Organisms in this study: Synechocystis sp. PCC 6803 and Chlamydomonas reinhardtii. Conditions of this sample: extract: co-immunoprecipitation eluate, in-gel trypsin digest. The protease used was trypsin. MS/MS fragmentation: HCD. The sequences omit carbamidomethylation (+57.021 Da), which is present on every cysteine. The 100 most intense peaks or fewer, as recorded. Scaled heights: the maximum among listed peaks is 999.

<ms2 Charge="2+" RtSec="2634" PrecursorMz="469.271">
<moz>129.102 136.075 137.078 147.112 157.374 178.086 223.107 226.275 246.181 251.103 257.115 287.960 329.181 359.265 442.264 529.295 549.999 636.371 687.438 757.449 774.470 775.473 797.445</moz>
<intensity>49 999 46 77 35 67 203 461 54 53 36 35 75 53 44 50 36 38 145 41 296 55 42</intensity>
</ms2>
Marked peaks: 129.102 y1-H2O, 136.075 immonium Y, 137.078 immonium Y isotope, 147.112 y1, 223.107 a2, 246.181 y2, 251.103 b2, 329.181 internal NTL, 359.265 y3, 442.264 internal NTLI, 687.438 y6, 757.449 y7-NH3, 774.470 y7, 775.473 y7 isotope
Interpretation: YSNTLIVK - 99%
PTMs: none
Molecular formula: C43H72N10O13
Calculated mass: 936.5280 Da
Share of listed intensity explained: 73%
Bond coverage: 5 of 7
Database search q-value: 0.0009
From protein: Large ribosomal subunit protein uL2c (rpl2, Q8HTL2)
Location: 267-274
Species: Chlamydomonas reinhardtii
Neutral mass: 936.527 Da